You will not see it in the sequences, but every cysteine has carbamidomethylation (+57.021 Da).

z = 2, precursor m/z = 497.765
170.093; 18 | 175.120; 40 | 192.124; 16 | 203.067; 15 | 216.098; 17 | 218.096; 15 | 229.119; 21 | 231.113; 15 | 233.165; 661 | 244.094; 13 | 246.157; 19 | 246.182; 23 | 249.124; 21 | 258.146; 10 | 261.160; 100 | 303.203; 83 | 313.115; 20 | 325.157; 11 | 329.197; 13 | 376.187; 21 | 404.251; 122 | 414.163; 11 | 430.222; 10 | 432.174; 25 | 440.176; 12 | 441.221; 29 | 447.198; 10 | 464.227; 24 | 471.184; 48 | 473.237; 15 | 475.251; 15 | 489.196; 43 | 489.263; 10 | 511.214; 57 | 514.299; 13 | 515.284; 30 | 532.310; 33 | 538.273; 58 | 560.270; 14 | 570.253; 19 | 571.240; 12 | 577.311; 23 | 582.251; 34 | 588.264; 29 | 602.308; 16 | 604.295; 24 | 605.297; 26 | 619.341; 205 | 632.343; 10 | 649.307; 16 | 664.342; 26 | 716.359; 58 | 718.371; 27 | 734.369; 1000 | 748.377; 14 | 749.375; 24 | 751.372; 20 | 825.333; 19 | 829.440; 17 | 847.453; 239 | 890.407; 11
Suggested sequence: FLDSQTGVK, 99%
PTMs: none | Theoretical neutral mass: 993.5131 Da | Share of listed intensity explained: 75% | Cleavages seen: 7 of 8 | Protein's organism: Chlamydomonas reinhardtii | Observed mass: 993.515 Da | Order not fixed by the main ion series: V8-K9
Peak assignments:
170.093; 18 (?) | 175.120; 40 (?) | 192.124; 16 (?) | 203.067; 15 (internal DS) | 216.098; 17 (internal SQ) | 218.096; 15 (?) | 229.119; 21 (internal LD) | 231.113; 15 (?) | 233.165; 661 (a2) | 244.094; 13 (?) | 246.157; 19 (?) | 246.182; 23 (y2) | 249.124; 21 (?) | 258.146; 10 (y5-NH3 2+) | 261.160; 100 (b2) | 303.203; 83 (y3) | 313.115; 20 (?) | 325.157; 11 (?) | 329.197; 13 (?) | 376.187; 21 (b3) | 404.251; 122 (y4) | 414.163; 11 (?) | 430.222; 10 (?) | 432.174; 25 (internal DSQT) | 440.176; 12 (?) | 441.221; 29 (?) | 447.198; 10 (?) | 464.227; 24 (?) | 471.184; 48 (?) | 473.237; 15 (?) | 475.251; 15 (?) | 489.196; 43 (?) | 489.263; 10 (?) | 511.214; 57 (?) | 514.299; 13 (y5-H2O) | 515.284; 30 (y5-NH3) | 532.310; 33 (y5) | 538.273; 58 (?) | 560.270; 14 (?) | 570.253; 19 (?) | 571.240; 12 (?) | 577.311; 23 (?) | 582.251; 34 (?) | 588.264; 29 (?) | 602.308; 16 (?) | 604.295; 24 (?) | 605.297; 26 (?) | 619.341; 205 (y6) | 632.343; 10 (?) | 649.307; 16 (?) | 664.342; 26 (?) | 716.359; 58 (y7-H2O) | 718.371; 27 (?) | 734.369; 1000 (y7) | 748.377; 14 (?) | 749.375; 24 (?) | 751.372; 20 (?) | 825.333; 19 (?) | 829.440; 17 (y8-H2O) | 847.453; 239 (y8) | 890.407; 11 (?)

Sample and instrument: Source organism: Chlamydomonas reinhardtii. The protease here was trypsin. Acquisition was done on Orbitrap Exploris 480.